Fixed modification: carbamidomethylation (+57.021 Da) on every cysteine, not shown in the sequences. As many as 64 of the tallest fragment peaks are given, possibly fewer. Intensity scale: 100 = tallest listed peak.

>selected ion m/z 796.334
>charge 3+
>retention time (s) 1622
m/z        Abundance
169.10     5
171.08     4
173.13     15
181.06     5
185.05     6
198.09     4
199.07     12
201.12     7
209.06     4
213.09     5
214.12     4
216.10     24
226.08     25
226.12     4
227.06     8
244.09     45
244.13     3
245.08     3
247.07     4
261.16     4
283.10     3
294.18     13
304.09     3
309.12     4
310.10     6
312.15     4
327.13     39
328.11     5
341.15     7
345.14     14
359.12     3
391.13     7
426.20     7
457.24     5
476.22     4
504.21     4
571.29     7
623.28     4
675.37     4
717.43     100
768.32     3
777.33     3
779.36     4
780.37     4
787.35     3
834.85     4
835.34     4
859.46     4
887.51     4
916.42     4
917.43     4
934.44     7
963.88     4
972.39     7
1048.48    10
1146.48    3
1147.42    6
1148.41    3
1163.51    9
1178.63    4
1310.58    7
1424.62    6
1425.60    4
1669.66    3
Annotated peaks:
ion	m/z
int. TV-CO	173.13
int. TV	201.12
a2	216.10
b2-H2O	226.08
int. VSG-H2O	226.12
b2-NH3	227.06
b2	244.09
int. VSG	244.13
int. DE	245.08
int. MD	247.07
y2	294.18
int. GMD	304.09
b3-H2O	327.13
b3-NH3	328.11
int. PEN	341.15
b3	345.14
int. DEN	359.12
int. SGMD	391.13
b4-H2O	426.20
y3	457.24
int. PENY	504.21
y4	571.29
y12(2+)	777.33
y6-H2O	779.36
y13(2+)	834.85
y7	934.44
y16-NH3(2+)	963.88
y16(2+)	972.39
y8	1048.48
y9-NH3	1146.48
y9	1163.51
y10	1310.58
y11	1424.62
b15-H2O	1669.66
Best match: NETVSGMDENFDNHPENYFK
Reliability: 99%
PTMs: none | Matched intensity: 58% | Cleavages seen: 13 of 19 | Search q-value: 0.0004 | Protein match: Merozoite surface protein 9 (MSP9, Q8I5D2) | Observed mass: 2385.980 Da

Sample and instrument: Biological source: Plasmodium falciparum 3D7. Protease for the digest: trypsin. Fragmentation was carried out by HCD, with Q Exactive HF as the instrument.